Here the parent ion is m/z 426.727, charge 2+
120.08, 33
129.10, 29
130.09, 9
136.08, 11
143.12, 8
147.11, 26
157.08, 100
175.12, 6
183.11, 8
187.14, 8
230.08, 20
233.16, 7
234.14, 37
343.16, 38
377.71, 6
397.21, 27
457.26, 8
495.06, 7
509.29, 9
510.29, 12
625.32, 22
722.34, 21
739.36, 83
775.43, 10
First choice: INDLYSK [0.99]
Modifications: none | Matched intensity: 62% | Backbone bonds with an ion: 6 of 6 | Taxon: Spironucleus salmonicida | Precursor neutral mass: 851.439 Da | Order not shown by the fragments: none
Ions assigned:
129.10,y1-18
130.09,y1-17
136.08,Imm-Y
147.11,y1
230.08,internal ND
234.14,y2
343.16,b3
397.21,y3
510.29,y4
625.32,y5
722.34,y6-17
739.36,y6

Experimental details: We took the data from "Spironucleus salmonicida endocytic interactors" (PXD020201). Sample: Spironucleus salmonicida. Conditions of this sample: extract: native anti-HA co-immunoprecipitation eluate. The protein sample was treated with trypsin for digestion. The instrument in this experiment was Orbitrap Fusion Lumos.